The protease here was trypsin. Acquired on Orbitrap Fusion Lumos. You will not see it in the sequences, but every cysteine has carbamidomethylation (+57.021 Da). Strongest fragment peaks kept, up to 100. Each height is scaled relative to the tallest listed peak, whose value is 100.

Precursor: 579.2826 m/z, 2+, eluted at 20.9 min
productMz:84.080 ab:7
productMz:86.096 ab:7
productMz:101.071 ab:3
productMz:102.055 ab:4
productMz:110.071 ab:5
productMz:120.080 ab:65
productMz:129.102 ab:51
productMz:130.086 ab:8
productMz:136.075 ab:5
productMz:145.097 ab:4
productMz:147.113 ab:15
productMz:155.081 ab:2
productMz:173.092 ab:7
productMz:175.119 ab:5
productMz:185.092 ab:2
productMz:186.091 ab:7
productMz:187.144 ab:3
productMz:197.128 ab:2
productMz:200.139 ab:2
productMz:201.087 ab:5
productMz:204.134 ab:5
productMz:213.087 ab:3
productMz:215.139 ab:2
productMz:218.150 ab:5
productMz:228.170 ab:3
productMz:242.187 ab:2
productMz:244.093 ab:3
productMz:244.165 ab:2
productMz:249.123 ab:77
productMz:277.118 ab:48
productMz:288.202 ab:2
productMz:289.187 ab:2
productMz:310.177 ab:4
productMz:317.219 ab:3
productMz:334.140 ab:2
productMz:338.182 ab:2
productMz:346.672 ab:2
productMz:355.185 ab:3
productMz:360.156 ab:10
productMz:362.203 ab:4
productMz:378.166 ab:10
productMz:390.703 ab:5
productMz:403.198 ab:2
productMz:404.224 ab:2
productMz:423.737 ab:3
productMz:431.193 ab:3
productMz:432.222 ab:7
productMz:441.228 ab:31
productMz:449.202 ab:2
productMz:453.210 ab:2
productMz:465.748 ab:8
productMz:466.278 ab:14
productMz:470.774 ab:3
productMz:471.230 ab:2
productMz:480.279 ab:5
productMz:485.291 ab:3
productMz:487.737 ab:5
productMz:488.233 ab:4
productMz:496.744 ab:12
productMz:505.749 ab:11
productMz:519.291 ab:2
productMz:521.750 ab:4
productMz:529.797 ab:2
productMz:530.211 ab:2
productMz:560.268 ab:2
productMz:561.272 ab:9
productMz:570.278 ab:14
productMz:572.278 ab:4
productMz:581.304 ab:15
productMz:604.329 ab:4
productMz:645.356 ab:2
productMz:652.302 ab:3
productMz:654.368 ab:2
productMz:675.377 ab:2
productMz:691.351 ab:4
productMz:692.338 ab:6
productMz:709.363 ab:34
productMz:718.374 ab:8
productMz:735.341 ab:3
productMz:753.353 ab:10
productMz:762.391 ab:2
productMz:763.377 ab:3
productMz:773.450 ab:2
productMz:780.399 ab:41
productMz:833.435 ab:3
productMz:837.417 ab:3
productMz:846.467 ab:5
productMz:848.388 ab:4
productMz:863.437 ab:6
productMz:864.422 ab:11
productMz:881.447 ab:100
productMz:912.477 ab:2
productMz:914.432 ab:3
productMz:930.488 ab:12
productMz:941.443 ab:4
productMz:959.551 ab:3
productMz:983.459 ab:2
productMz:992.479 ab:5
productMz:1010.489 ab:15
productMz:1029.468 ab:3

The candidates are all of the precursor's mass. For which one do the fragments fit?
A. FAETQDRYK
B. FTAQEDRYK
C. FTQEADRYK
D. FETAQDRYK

D; FETAQDRYK. Count the b and y ions that match: 10 for A, 8 for B, 8 for C and 16 for D.

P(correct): 0.99
Peak identities: 84.080 imm K-NH3 | 101.071 imm Q | 102.055 imm E | 120.080 imm F | 129.102 y1-H2O | 130.086 y1-NH3 | 136.075 imm Y | 145.097 internal TA-CO | 147.113 y1 | 155.081 internal TA-H2O | 173.092 internal TA | 244.093 internal QD | 249.123 a2 | 277.118 b2 | 310.177 y2 | 346.672 y5-NH3 2+ | 355.185 y5 2+ | 360.156 b3-H2O | 378.166 b3 | 390.703 y6 2+ | 431.193 b4-H2O | 432.222 y7-H2O 2+ | 441.228 y7 2+ | 449.202 b4 | 466.278 y3 | 471.230 internal AQDR | 496.744 y8-H2O 2+ | 505.749 y8 2+ | 570.278 precursor-H2O 2+ | 581.304 y4 | 691.351 y5-H2O | 692.338 y5-NH3 | 709.363 y5 | 762.391 y6-H2O | 763.377 y6-NH3 | 780.399 y6 | 848.388 b7 | 863.437 y7-H2O | 864.422 y7-NH3 | 881.447 y7 | 992.479 y8-H2O | 1010.489 y8
Probable co-eluting peptide: VKPSAASIDAAK, charge 2, m/z 579.33; its peaks: 218.150 y2 | 228.170 b2 | 289.187 y3 | 604.329 y6 | 833.435 y9 | 930.488 y10